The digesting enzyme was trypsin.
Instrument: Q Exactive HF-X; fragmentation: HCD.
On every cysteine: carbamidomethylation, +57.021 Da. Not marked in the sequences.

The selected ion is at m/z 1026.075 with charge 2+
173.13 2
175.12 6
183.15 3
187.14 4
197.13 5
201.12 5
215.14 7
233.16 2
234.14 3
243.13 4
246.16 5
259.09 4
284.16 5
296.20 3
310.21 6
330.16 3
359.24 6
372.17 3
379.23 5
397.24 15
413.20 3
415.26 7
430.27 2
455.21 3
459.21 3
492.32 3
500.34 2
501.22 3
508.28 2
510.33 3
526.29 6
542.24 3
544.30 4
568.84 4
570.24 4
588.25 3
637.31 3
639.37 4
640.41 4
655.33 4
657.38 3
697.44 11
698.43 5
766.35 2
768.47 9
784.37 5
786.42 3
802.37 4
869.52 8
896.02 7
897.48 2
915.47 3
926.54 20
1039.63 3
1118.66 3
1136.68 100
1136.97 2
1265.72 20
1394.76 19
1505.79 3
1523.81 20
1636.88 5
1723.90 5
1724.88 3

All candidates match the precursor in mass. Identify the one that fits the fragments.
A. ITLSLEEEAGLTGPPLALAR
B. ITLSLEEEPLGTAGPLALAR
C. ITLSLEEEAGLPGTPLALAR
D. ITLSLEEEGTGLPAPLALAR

B, sequence ITLSLEEEPLGTAGPLALAR. Matches among the b and y ions: 17 for A, 22 for B, 17 for C and 17 for D.

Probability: 0.99
Annotation:
y1 +R: 175.12
y2 +A: 246.16
y3 +L: 359.24
y4 +A: 430.27
y6 +PL: 640.41
y7 +G: 697.44
y8 +A: 768.47
y9 +T: 869.52
y10 +G: 926.54
y11 +L: 1039.63
y12 +P: 1136.68
y12++: 568.84
y13 +E: 1265.72
y14 +E: 1394.76
y15 +E: 1523.81
y16 +L: 1636.88
y17 +S: 1723.90
b2 +IT: 215.14
b4 +LS: 415.26
b6 +LE: 657.38
b7 +E: 786.42
b8 +E: 915.47
y12-H2O: 1118.66
y15-H2O: 1505.79
b2-H2O: 197.13
b3-H2O: 310.21
b4-H2O: 397.24
b5-H2O: 510.33
b6-H2O: 639.37
a2: 187.14
internal-LS-CO: 173.13
internal-LS: 201.12
internal-LE: 243.13
internal-EE: 259.09
internal-SLE: 330.16
internal-LEE: 372.17
internal-SLEE: 459.21